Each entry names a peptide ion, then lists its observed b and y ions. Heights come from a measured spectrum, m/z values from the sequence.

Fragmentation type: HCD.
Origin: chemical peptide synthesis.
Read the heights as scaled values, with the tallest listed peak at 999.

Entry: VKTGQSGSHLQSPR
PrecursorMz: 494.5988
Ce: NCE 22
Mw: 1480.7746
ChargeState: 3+
MZ: [228.171,300.677,329.218,359.204,369.206,441.233,441.725,484.749,487.262,498.267,548.778,562.296,577.289,600.346,605.812,627.813,691.860,881.459,882.443,968.491]
relInt: [138,8,21,13,7,10,21,21,52,33,11,13,122,20,5,999,28,6,7,4]
ion: ["b2","y5^2+","b3","y3","y6^2+","y8^2+","b9^2+","y9^2+","y4","b10^2+","y10^2+","b11^2+","y11^2+","y5","b12^2+","y12^2+","y13^2+","y8","b9","y9"]

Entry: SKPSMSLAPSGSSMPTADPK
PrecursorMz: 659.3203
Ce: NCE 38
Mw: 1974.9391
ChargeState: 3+
MZ: [147.113,157.097,216.134,244.166,313.187,359.193,430.230,522.263,531.277,587.774,618.292,628.330,731.376,759.371,802.413,846.403,990.456,1077.488,1174.541]
relInt: [165,100,91,999,31,54,53,24,52,21,70,481,83,65,159,51,55,77,37]
ion: ["y1","b3^2+","b2","y2","b3","y3","y4","b11^2+","y5","y12^2+","b6","y6","b7","y7","b8","y8","y10","y11","y12"]

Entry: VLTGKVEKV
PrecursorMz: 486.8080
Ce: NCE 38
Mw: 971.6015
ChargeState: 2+
MZ: [118.086,213.160,246.181,314.207,330.208,375.224,380.732,428.269,437.274,474.292,499.324,598.392,602.387,659.409,727.435,760.456,855.530,873.540]
relInt: [124,571,410,74,45,306,149,108,112,287,228,52,117,411,41,999,72,279]
ion: ["y1","b2","y2","b3","y6^2+","y3","y7^2+","b8^2+","y8^2+","y4","b5","b6","y5","y6","b7","y7","b8","y8"]

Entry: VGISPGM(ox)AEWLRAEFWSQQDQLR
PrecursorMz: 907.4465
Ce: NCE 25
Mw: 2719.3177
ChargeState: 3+
MZ: [157.097,175.119,270.181,288.203,357.213,416.262,437.723,454.266,530.762,659.347,729.360,757.377,782.387,787.406,830.911,838.929,874.438,931.968,996.490,1032.008,1060.517,1134.037,1182.563,1207.585,1226.079]
relInt: [117,71,330,28,633,142,44,53,50,101,34,48,68,85,43,86,265,135,100,212,106,119,999,86,313]
ion: ["b2","y1","b3","y2","b4","y3","y7^2+","b5","y8^2+","y5","b8","b14^2+","y12^2+","y6","b15^2+","y13^2+","y7","y14^2+","y15^2+","y16^2+","y8","y18^2+","y19^2+","y9","y20^2+"]

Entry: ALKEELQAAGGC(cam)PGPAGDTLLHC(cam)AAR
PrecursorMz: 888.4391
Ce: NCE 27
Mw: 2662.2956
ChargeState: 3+
MZ: [175.119,185.128,246.156,307.645,313.223,317.193,364.187,420.729,442.266,471.253,477.224,506.277,528.766,534.788,557.277,571.309,614.283,614.803,641.322,669.833,684.393,691.840,718.359,727.367,775.885,798.375,812.451,826.885,840.451,855.396,861.909,890.914,912.433,926.433,941.499,954.525,968.975,990.462,1011.547,1047.004,1056.526,1068.568,1094.047,1111.526,1113.547,1174.062,1176.047,1184.584,1209.581,1228.599,1240.094,1281.637,1338.658,1382.673,1435.711,1550.763,1709.785,1722.812,1780.822]
relInt: [41,17,15,54,31,34,38,13,75,60,112,10,17,12,59,109,214,22,261,52,124,12,999,130,13,82,125,62,55,331,11,310,20,323,89,138,10,175,38,138,62,56,25,95,166,13,149,44,13,197,35,116,67,51,155,9,17,10,9]
ion: ["y1","b2","y2","y5^2+","b3","y3","y6^2+","y7^2+","b4","y8^2+","y4","b10^2+","y9^2+","b11^2+","y10^2+","b5","y5","b12^2+","y12^2+","y13^2+","b6","b14^2+","y14^2+","y6","b16^2+","y15^2+","b7","y16^2+","y7","y17^2+","b18^2+","y18^2+","b19^2+","y19^2+","y8","b9","b20^2+","y20^2+","b10","y21^2+","y9","b11","b22^2+","y22^2+","y10","b23^2+","y23^2+","y11","b24^2+","b12","y24^2+","y12","y13","b14","y14","b16","y17","b18","y18"]

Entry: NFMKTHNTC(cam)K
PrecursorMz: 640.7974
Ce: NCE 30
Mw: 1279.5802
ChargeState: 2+
MZ: [147.113,262.119,307.143,393.159,510.242,522.234,583.776,760.341,888.436,1019.476]
relInt: [999,677,152,110,370,243,298,466,392,584]
ion: ["y1","b2","y2","b3","y8^2+","y4","y9^2+","y6","y7","y8"]

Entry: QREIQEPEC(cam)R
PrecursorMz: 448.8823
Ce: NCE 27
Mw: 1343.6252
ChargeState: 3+
MZ: [175.119,264.150,281.126,285.167,328.180,335.150,392.701,414.210,464.192,527.294,561.245,655.352,690.288,784.395]
relInt: [68,35,493,21,210,113,89,77,84,296,999,239,207,143]
ion: ["y1","b4^2+","y4^2+","b2","b5^2+","y2","b6^2+","b3","y3","b4","y4","b5","y5","b6"]

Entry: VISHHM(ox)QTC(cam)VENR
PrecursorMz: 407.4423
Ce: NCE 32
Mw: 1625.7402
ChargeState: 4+
MZ: [175.119,213.160,259.140,289.162,361.176,418.204,425.205,437.251,475.729,517.273,555.745,574.310,677.304,950.451]
relInt: [351,213,22,837,28,999,235,30,186,372,57,85,74,34]
ion: ["y1","b2","y4^2+","y2","b6^2+","y3","b7^2+","b4","b8^2+","y4","b9^2+","b5","y5","b8"]

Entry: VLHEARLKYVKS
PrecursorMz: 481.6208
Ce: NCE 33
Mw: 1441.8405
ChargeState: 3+
MZ: [106.050,213.160,234.145,312.689,333.213,350.219,353.703,369.231,410.245,447.282,474.293,479.261,482.801,496.277,547.322,550.298,555.825,605.359,615.851,624.372,669.406,672.393,706.399,737.456,819.484,893.557,947.578,964.594,1093.636,1110.642,1209.710]
relInt: [317,391,643,14,89,304,42,8,13,67,107,51,141,47,385,4,293,117,999,17,22,225,3,14,6,4,32,46,58,76,13]
ion: ["y1","b2","y2","y5^2+","y3","b3","b6^2+","y6^2+","b7^2+","y7^2+","b8^2+","b4","y8^2+","y4","y9^2+","b5","b9^2+","b10^2+","y10^2+","y5","b11^2+","y11^2+","b6","y6","b7","y7","b8","y8","y9","b9","b10"]

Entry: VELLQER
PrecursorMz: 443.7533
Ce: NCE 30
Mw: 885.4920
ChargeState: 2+
MZ: [175.119,229.118,273.156,304.162,342.202,432.220,545.304,658.388,787.431]
relInt: [215,575,22,67,62,249,371,999,310]
ion: ["y1","b2","y4^2+","y2","b3","y3","y4","y5","y6"]